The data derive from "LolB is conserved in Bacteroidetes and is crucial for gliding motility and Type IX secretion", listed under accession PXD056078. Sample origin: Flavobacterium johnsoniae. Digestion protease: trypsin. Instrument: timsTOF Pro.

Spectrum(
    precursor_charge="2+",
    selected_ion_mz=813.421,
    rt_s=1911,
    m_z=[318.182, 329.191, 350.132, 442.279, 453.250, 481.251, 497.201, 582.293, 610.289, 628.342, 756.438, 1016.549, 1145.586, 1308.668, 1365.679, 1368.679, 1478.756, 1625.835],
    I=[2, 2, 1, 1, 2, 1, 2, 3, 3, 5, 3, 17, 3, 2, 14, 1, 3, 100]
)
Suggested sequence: FIGYEPYKGEIPGR
How sure: very strong, 99%
Elemental formula: C77H112N18O21; Monoisotopic mass: 1624.8249 Da; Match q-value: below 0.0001; Source protein: Large ribosomal subunit assembly factor BipA (bipA, A0A1M5JGF5); Taxon: Flavobacterium johnsoniae; Measured neutral mass: 1624.827 Da; Order taken from the database: P6-Y7, G9-E10, P12-R14
Annotated peaks:
- y3, 329.191
- y4, 442.279
- y6, 628.342
- y7, 756.438
- y9, 1016.549
- y10, 1145.586
- y11, 1308.668
- y12, 1365.679
- y13, 1478.756
- b3, 318.182
- b4, 481.251
- b5, 610.289
- a4, 453.250
- a5, 582.293
- precursor, 1625.835